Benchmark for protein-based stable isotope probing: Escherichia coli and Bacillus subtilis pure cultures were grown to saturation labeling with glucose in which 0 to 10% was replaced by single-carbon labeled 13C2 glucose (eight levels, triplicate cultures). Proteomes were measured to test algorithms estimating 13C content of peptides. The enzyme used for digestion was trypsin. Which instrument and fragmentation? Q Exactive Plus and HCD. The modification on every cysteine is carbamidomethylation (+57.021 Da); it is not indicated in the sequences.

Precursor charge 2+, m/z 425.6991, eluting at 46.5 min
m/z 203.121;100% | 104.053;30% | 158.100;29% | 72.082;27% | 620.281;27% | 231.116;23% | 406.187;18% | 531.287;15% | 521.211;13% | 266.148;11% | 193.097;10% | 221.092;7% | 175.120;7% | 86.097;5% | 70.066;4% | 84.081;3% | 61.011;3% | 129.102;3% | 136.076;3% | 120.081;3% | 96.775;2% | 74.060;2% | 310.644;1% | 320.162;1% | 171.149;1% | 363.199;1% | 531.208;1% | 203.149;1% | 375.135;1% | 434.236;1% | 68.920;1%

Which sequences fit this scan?
MVVDCAR
Confidence: 0.95

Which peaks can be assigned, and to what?
- 175.120: y1 +R
- 406.187: y3 +CA
- 521.211: y4 +D
- 620.281: y5 +V
- 310.644: y5++
- 231.116: b2 +MV
- 203.121: a2
- 375.135: internal VDC
- 72.082: imm. V
- 104.053: imm. M

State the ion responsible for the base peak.
Ion a2 is the peak at m/z 203.121: the first 2 residues (MV), charge 1+, minus CO.

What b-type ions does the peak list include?
b2.